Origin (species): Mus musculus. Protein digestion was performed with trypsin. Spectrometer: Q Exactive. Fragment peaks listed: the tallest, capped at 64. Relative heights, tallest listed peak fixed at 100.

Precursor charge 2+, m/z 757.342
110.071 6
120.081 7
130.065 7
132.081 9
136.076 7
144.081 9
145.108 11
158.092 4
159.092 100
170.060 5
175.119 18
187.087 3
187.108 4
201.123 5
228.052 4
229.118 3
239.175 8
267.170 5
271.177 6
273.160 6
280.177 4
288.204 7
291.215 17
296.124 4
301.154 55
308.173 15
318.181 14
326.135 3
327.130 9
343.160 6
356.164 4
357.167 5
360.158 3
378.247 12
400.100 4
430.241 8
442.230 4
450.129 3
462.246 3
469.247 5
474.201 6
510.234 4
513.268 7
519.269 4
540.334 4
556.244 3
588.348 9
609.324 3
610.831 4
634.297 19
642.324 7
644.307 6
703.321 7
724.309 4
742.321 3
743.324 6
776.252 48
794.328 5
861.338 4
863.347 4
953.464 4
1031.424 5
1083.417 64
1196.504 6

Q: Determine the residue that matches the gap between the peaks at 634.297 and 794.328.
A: The gap is 160.031, which matches cysteine (C) with carbamidomethylation, residue mass 160.031.

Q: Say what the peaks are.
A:
mz,ion
318.181,y2
308.173,b1
462.246,b3
519.269,b4
634.297,b5
794.328,b6
1083.417,b9
1196.504,b10
863.347,b7-H2O
280.177,a1
327.130,int. PGGD
450.129,int. DC(cam)SS
136.076,immonium Y
159.092,immonium W
145.108,intact tag

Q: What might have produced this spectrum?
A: (itraq4)-YPGGDC(cam)SSDIWI, probability 99%

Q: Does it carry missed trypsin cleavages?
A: Missed sites: 0.

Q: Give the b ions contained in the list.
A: b1, b3, b4, b5, b6, b9 and b10.

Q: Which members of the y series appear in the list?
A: y2.